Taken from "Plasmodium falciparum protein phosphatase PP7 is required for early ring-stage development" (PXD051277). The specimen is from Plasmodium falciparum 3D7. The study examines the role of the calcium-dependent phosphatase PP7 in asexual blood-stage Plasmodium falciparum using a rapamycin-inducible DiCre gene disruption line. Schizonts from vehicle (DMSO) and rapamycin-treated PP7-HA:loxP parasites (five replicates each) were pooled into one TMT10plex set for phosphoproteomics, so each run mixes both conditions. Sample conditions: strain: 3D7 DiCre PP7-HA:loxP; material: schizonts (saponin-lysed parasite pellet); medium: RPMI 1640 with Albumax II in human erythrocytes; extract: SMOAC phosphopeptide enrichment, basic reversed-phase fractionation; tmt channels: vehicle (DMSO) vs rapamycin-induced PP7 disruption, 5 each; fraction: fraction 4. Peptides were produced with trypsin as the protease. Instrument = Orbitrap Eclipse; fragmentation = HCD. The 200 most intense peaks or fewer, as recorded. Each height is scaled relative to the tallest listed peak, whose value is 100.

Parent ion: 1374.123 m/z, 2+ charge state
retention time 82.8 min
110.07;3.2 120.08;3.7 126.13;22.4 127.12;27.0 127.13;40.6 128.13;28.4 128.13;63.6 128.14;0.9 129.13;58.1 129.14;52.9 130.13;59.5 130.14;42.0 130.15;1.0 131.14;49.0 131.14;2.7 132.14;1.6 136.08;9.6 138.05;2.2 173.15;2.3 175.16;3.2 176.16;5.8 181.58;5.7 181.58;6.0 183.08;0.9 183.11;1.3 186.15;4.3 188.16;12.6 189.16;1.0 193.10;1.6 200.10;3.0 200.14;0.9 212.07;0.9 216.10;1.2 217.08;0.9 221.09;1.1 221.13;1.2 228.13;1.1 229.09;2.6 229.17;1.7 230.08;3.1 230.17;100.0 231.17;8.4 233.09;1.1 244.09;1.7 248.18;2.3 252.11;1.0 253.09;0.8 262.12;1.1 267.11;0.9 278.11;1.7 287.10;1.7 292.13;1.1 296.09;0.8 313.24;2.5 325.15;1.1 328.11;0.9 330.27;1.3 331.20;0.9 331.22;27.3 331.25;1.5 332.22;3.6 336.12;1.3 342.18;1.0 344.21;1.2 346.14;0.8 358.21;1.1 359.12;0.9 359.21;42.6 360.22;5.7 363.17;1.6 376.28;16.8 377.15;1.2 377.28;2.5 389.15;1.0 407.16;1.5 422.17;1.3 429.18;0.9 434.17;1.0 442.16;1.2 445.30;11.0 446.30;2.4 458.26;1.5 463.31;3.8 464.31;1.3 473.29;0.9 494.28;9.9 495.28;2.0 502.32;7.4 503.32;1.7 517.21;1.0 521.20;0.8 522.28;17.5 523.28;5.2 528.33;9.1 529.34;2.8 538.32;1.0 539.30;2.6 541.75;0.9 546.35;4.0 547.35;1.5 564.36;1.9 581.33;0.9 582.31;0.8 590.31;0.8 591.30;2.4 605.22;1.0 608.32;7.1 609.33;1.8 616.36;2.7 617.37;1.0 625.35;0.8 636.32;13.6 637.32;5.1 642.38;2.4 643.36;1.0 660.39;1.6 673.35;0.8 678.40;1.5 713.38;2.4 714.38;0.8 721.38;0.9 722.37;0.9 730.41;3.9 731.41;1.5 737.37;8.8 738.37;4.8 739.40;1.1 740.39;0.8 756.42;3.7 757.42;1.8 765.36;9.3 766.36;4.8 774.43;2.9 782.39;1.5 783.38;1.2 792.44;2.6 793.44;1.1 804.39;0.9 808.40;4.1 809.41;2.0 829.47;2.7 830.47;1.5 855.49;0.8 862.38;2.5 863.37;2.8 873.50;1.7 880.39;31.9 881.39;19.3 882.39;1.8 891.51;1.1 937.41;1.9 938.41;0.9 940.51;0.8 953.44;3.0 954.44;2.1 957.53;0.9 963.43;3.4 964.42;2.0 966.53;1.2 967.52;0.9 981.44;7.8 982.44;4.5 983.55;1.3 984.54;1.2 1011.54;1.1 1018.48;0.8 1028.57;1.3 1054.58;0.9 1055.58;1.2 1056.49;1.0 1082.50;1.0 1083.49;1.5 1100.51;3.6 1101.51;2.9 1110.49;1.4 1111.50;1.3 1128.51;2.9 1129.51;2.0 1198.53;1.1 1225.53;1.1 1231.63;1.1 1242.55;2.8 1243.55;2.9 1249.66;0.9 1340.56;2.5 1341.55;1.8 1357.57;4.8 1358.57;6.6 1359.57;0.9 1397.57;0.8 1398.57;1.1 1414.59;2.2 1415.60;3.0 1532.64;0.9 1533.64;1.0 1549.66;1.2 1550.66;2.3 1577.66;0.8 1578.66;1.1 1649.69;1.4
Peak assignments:
mz,ion
376.28,y1 +K[+229.1629]
463.31,y2 +S
564.36,y3 +T
678.40,y4 +N
792.44,y5 +N
891.51,y6 +V
359.21,b1 +[+229.1629]-E
522.28,b2 +Y
636.32,b3 +N
765.36,b4 +E
880.39,b5 +D
981.44,b6 +T
1128.51,b7 +F
1242.55,b8 +N
1357.57,b9 +D
1414.59,b10 +G
445.30,y2-H2O
546.35,y3-H2O
660.39,y4-H2O
774.43,y5-H2O
873.50,y6-H2O
862.38,b5-H2O
863.37,b5-NH3
963.43,b6-H2O
1110.49,b7-H2O
1225.53,b8-NH3
1340.56,b9-NH3
1397.57,b10-NH3
331.22,a1
494.28,a2
608.32,a3
737.37,a4
953.44,a6
1100.51,a7
200.10,AQ internal
200.14,QV-CO internal
216.10,NT internal
217.08,DT internal
228.13,QV internal
229.09,NN internal
230.08,ND internal
244.09,NE internal
262.12,FN internal
278.11,YN internal
287.10,NDG internal
342.18,QVN internal
359.12,NED internal
363.17,TFN internal
377.15,FND internal
389.15,YNE-H2O internal
407.16,YNE internal
434.17,FNDG internal
120.08,Imm-F
136.08,Imm-Y
230.17,tag ion
126.13,reporter
127.12,reporter
127.13,reporter
128.13,reporter
128.13,reporter
128.14,reporter
129.13,reporter
129.14,reporter
130.13,reporter
130.14,reporter
130.15,reporter
131.14,reporter
131.14,reporter
132.14,reporter 13C
231.17,tag ion 13C
332.22,a1 13C
360.22,b1 13C
377.28,y1 13C
446.30,y2-H2O 13C
464.31,y2 13C
495.28,a2 13C
523.28,b2 13C
547.35,y3-H2O 13C
609.33,a3 13C
637.32,b3 13C
738.37,a4 13C
766.36,b4 13C
793.44,y5 13C
881.39,b5 13C
882.39,b5 13C2
954.44,a6 13C
964.42,b6-H2O 13C
982.44,b6 13C
1101.51,a7 13C
1111.50,b7-H2O 13C
1129.51,b7 13C
1243.55,b8 13C
1341.55,b9-NH3 13C
1358.57,b9 13C
1359.57,b9 13C2
1398.57,b10-NH3 13C
1415.60,b10 13C
Candidates, best first: {"[+229.1629]-EYNEDTFNDGY[+79.9663]AQVNNTSK[+229.1629]": "90%"}
Modifications: a TMT 6/10/11-plex tag on the N-terminus, phosphorylation on Y11 and a TMT 6/10/11-plex tag on K19
Chemical formula: C109[13C]8H174N27[15N]2O45P
Explained intensity: 84%
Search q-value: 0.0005
Source protein: Uncharacterized protein (PF3D7_0813100, Q8IAW6)
Position in protein: 28-46
Organism: Plasmodium falciparum
Measured neutral mass: 2746.231 Da
Order not shown by the fragments: Y11-Q13